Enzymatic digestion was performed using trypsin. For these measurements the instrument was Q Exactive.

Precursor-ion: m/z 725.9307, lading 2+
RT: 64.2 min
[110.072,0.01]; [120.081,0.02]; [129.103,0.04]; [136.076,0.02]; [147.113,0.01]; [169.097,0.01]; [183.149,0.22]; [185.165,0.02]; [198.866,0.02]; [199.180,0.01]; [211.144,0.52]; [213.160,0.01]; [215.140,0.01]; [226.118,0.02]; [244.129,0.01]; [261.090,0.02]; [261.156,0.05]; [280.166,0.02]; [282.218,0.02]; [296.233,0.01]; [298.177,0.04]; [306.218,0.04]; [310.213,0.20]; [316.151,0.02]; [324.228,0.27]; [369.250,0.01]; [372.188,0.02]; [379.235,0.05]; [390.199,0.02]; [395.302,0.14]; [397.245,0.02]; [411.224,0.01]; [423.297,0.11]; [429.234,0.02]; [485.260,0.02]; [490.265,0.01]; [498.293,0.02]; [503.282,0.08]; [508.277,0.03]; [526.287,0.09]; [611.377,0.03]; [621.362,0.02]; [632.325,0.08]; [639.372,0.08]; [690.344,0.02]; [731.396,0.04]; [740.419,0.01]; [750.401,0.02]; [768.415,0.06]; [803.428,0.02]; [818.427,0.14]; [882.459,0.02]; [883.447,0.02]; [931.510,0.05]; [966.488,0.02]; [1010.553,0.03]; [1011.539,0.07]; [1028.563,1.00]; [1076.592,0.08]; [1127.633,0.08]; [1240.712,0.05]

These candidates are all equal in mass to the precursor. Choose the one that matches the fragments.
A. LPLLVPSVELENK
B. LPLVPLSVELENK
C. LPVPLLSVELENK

Answer: B
In terms of matched b and y ions, the counts are 11 for A, 14 for B and 11 for C.

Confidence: near certain
Assignments: y1 = 147.113, y2 = 261.156, y3 = 390.199, y4 = 503.282, y5 = 632.325, y6 = 731.396, y7 = 818.427, y8 = 931.510, y9 = 1028.563, y10 = 1127.633, y11 = 1240.712, b2 = 211.144, b3 = 324.228, b4 = 423.297, y1-H2O = 129.103, y2-NH3 = 244.129, y3-H2O = 372.188, y9-H2O = 1010.553, y9-NH3 = 1011.539, b3-H2O = 306.218, a2 = 183.149, a3 = 296.233, a4 = 395.302, internal-LV-CO = 185.165, internal-LV = 213.160, internal-PLS-H2O = 280.166, internal-PLS = 298.177, internal-PLV = 310.213, internal-SVE = 316.151, internal-VPLS = 397.245, internal-LSVE = 429.234, internal-PLSVE = 526.287, internal-PLSVEL = 639.372